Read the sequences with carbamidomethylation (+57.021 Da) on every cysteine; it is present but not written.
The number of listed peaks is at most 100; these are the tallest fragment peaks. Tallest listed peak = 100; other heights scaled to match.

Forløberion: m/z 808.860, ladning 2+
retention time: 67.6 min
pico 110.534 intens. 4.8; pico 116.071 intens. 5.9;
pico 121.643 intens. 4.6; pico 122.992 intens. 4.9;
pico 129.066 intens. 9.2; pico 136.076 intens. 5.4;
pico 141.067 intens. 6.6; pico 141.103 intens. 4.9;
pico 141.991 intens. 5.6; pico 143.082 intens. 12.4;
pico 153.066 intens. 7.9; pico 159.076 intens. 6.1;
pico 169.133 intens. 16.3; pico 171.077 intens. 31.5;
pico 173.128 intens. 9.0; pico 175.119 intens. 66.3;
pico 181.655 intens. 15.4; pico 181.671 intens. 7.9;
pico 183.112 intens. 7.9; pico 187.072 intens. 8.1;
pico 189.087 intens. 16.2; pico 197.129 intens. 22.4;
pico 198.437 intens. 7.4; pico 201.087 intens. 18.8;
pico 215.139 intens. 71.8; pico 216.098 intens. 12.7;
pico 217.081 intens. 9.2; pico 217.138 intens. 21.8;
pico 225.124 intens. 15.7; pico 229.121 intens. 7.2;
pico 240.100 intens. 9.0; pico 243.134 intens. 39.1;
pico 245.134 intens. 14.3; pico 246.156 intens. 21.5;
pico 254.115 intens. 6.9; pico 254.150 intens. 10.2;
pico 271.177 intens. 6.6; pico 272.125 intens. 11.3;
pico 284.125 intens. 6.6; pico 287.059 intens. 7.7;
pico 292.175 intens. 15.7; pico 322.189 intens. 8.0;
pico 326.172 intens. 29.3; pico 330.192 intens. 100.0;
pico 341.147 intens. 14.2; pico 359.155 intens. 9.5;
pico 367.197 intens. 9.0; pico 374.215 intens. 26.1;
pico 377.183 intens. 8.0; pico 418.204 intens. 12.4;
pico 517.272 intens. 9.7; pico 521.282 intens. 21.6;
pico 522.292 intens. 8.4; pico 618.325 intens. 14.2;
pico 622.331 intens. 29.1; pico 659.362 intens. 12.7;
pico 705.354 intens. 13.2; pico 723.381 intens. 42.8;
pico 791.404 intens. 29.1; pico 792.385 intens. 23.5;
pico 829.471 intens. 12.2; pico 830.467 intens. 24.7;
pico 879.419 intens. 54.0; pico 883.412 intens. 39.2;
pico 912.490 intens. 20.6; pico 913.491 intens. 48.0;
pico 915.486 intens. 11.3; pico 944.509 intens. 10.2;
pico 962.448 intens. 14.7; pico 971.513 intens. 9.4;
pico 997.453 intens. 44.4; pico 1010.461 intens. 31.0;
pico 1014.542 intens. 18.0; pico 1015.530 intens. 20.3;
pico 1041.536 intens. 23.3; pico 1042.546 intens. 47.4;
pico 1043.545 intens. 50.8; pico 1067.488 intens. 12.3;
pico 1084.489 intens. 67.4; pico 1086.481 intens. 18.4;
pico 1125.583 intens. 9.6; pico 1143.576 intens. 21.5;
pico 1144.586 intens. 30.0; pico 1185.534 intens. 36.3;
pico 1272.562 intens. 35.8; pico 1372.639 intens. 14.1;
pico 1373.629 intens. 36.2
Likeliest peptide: LMTNM(ox)MSSSTVQDR
Reliability: very likely
Modified residues: oxidation on M5
Elemental formula: C62H109N19O25S3
Share of listed intensity explained: 15%
Backbone bonds with an ion: 9 of 13
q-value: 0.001
Source protein: L-gulono-1,4-lactone dehydrogenase (Rv1771, P9WIT3)
Interpreted peaks: y1 at 175.12, a2 at 217.14, b2 at 245.13, y3 at 418.20, y4 at 517.27, y5 at 618.33, y6 at 705.35, y7 at 792.39, y8 at 879.42, y9 at 1010.46
Likely interfering peptide: ELTSTSNCTTFQAR/2 at m/z 808.37, with b2 at 243.13, y2 at 246.16, y3 at 374.22, y4 at 521.28, y5 at 622.33, y6 at 723.38, y7 at 883.41, y8 at 997.45, y9 at 1084.49, y10 at 1185.53, y11 at 1272.56

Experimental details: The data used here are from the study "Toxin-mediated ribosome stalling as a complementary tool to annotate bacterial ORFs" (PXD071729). Sample: Mycobacterium tuberculosis H37Rv. The protease used was trypsin. Acquisition instrument: Orbitrap Eclipse.